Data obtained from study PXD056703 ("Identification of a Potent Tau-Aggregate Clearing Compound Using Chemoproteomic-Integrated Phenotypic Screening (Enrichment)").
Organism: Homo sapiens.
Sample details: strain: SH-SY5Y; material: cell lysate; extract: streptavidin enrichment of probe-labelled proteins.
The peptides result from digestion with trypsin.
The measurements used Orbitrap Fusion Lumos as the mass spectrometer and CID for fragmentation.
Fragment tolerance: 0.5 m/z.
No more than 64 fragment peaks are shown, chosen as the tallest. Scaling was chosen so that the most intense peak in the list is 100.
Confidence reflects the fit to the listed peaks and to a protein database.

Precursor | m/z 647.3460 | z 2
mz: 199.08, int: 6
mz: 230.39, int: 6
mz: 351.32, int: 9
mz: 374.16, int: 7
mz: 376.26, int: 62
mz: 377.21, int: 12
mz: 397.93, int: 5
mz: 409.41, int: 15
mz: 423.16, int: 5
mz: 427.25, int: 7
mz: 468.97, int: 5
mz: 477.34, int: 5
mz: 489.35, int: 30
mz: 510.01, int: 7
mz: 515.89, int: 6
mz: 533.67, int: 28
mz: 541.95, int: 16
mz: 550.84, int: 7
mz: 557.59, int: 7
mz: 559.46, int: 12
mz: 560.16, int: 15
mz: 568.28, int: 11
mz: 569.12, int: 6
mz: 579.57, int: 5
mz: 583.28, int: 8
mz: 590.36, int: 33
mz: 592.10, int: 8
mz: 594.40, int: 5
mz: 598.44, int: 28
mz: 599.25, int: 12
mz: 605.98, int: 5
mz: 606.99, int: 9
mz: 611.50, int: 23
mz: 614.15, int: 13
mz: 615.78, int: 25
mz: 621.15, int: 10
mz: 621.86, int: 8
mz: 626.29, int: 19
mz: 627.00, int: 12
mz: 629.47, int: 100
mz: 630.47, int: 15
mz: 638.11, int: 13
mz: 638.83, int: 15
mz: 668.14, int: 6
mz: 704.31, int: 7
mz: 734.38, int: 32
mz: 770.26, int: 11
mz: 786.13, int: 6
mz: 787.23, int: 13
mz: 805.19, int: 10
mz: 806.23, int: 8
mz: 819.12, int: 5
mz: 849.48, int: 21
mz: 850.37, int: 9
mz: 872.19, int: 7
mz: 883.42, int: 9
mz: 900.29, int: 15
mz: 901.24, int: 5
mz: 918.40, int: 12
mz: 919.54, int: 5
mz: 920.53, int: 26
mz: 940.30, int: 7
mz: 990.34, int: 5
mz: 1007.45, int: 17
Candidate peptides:
#1 TGQSADSGTIK[TMT6plex] - near certain
Mods: a TMT 6/10/11-plex tag on K11; Chemical formula: C50[13C]4H93N14[15N]O21; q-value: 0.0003; Protein's organism: Homo sapiens
Explained peaks: 374.16 [b4]; 376.26 [y1]; 377.21 [y1 M+1]; 427.25 [b5-H2O]; 489.35 [y2]; 559.46 [y9-H2O++]; 560.16 [b6]; 568.28 [y9++]; 590.36 [y3]; 629.47 [y4-H2O]; 630.47 [y4-H2O M+1]; 704.31 [b8]; 734.38 [y5]; 787.23 [b9-H2O]; 805.19 [b9]; 849.48 [y6]; 850.37 [y6 M+1]; 900.29 [b10-H2O]; 901.24 [b10-H2O M+1]; 918.40 [b10]; 919.54 [b10 M+1]; 920.53 [y7]; 1007.45 [y8]